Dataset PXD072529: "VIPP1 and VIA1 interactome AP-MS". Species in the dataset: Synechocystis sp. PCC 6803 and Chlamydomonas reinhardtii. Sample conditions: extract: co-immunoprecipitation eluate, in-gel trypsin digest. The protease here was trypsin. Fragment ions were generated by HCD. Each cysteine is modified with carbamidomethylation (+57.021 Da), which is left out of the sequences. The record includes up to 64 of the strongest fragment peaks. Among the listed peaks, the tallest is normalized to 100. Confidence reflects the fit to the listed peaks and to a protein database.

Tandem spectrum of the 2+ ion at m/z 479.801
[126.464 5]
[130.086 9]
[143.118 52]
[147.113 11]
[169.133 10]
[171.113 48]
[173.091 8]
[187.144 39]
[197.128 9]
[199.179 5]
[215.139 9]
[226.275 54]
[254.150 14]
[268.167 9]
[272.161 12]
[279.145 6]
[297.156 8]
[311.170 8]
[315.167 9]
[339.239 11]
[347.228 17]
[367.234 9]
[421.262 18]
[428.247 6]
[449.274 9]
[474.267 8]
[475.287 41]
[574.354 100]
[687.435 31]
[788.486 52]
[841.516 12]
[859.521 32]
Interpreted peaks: 147.113 [y1+ +K], 347.228 [y3+ +SI], 475.287 [y5+ +GA], 574.354 [y6+ +V], 687.435 [y7+ +I], 788.486 [y8+ +T], 859.521 [y9+ +A], 171.113 [b2+ +VA], 272.161 [b3+ +T], 130.086 [y1-NH3+], 841.516 [y9-H2O+], 421.262 [y9-H2O++], 254.150 [b3-H2O+], 367.234 [b4-H2O+], 143.118 [a2+], 173.091 [int. AT], 187.144 [int. TI-CO], 197.128 [int. TI-H2O], 215.139 [int. TI], 315.167 [int. VGAS]
Peptide matches:
1) VATIVGASIK 0.99
Modified residues: none | Elemental formula: C43H79N11O13 | Calculated monoisotopic mass: 957.5859 Da | Matched intensity: 79% | Bonds covered: 7 of 9 | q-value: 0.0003 | Protein: methionine--tRNA ligase (CHLRE_02g087950v5, A0A2K3E124) | Neutral mass: 957.587 Da